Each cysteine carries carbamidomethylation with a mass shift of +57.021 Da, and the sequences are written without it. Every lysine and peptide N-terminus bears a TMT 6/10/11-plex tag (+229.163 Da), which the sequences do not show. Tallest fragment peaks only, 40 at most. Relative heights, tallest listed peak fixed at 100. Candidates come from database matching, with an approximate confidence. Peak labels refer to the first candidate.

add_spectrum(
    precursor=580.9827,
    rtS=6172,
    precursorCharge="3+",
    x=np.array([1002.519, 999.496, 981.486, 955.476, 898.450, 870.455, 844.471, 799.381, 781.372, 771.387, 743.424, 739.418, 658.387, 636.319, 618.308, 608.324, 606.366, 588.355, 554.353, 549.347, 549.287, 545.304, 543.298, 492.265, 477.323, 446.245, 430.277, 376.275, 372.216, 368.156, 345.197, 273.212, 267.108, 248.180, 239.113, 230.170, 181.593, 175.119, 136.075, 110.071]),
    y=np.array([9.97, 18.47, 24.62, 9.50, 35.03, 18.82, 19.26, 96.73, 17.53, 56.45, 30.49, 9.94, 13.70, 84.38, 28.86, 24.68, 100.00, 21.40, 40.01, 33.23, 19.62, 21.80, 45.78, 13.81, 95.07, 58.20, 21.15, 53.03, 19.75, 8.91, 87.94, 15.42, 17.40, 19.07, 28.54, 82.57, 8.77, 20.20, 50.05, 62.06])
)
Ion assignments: 175.119: y1 +R, 430.277: y4 +VVG, 545.304: y5 +D, 658.387: y6 +L, 1002.519: y9 +SEQ, 446.245: b2 +SE, 543.298: b3 +P, 739.418: b5 +PV, 230.170: cleaved tag
Peptide call: SEPPVSEQLDVVGR
P(correct): 0.99
Explained intensity: 20% | Cleavages seen: 7 of 13 | Measured neutral mass: 1739.926 Da | Order taken from the database: S1-E2, P4-V5, S6-Q8, V11-G13

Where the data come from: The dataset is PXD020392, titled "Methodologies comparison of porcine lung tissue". Organism of origin: Sus scrofa domesticus. Sample details: material: lung tissue; tmt mix: control and hydrogen sulfide inhalation lung samples; fraction: fraction 4. Digestion: trypsin. The measurements used Orbitrap Fusion Lumos as the mass spectrometer and HCD for fragmentation.